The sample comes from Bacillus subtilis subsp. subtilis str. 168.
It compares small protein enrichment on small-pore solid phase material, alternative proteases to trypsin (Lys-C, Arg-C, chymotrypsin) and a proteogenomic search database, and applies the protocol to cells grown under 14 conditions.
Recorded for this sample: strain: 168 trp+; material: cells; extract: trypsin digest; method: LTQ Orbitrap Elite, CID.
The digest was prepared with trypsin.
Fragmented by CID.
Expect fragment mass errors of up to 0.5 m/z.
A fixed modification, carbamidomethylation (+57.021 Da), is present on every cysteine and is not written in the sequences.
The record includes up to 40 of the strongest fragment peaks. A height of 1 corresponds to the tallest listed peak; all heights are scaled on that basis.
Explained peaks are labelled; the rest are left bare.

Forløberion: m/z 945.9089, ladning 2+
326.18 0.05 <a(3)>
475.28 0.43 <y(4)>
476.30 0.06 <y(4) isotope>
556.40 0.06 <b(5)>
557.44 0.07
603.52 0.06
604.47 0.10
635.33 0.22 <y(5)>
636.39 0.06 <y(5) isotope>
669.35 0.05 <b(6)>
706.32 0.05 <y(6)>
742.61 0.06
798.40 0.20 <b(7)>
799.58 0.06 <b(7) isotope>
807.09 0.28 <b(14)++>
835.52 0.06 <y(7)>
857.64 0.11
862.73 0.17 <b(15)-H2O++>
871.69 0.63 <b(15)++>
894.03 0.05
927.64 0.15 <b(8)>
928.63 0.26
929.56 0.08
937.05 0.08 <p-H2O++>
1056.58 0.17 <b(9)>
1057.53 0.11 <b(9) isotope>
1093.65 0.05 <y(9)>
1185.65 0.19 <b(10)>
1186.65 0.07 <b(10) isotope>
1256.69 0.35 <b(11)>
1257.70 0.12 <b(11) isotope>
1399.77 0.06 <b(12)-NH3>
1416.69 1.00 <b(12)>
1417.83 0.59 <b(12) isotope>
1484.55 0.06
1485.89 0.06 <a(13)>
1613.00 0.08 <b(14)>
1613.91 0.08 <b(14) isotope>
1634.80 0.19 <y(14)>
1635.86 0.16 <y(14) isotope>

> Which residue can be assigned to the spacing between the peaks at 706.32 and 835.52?
The peaks are 129.20 apart, matching glutamate (E) with residue mass 129.04.

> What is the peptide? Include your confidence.
KQPSDLEEEEACPVEM [very strong, 99%]

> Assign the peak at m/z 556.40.
Assignment for m/z 556.40: b(5), i.e. the first 5 residues (KQPSD), charge 1+.

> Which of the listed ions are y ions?
y4, y5, y6, y7, y9 and y14.

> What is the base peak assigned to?
At m/z 1416.69 the ion is b(12), which denotes the first 12 residues (KQPSDLEEEEAC), charge 1+.